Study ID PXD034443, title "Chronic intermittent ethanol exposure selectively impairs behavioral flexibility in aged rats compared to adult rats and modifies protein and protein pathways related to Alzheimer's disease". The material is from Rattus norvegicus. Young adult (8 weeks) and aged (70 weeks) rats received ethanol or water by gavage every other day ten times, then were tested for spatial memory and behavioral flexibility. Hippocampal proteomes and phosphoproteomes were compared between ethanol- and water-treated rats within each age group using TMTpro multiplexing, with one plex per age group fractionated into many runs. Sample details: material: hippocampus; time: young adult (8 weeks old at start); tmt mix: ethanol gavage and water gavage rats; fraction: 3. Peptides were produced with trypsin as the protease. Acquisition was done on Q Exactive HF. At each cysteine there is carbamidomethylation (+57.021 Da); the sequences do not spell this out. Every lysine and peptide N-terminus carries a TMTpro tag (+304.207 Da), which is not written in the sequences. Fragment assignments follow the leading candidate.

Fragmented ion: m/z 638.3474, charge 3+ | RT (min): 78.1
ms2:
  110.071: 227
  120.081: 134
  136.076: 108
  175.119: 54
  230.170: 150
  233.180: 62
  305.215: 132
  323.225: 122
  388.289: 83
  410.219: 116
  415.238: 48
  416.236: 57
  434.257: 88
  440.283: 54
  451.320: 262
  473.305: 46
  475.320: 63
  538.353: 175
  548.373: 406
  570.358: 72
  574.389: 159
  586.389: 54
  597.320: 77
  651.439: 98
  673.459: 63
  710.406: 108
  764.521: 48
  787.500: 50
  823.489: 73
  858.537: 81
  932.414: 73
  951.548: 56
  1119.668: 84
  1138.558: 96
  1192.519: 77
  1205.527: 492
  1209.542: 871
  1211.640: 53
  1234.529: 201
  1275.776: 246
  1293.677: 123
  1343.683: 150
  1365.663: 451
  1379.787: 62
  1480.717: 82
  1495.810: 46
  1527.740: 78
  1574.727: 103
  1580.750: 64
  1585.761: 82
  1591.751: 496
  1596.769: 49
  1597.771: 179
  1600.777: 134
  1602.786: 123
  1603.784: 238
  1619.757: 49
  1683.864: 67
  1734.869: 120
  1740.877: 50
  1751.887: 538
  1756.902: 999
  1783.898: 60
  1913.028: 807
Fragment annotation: 451.320 is y1 +K; 548.373 is y2 +P; 434.257 is b1 +E; 597.320 is b2 +Y; 710.406 is b3 +L; 823.489 is b4 +L; 951.548 is b5 +Q; 1365.663 is b8 +YND[Cation:Na]; 1913.028 is prec; 136.076 is immonium Y; 305.215 is intact tag
Top candidate: EYLLQYNDPK, carrying a sodium ion in place of a proton (+21.982 Da) at an undetermined site
Reliability: very likely, 90%
Other candidates: none in contention
Neutral mass: 1912.020 Da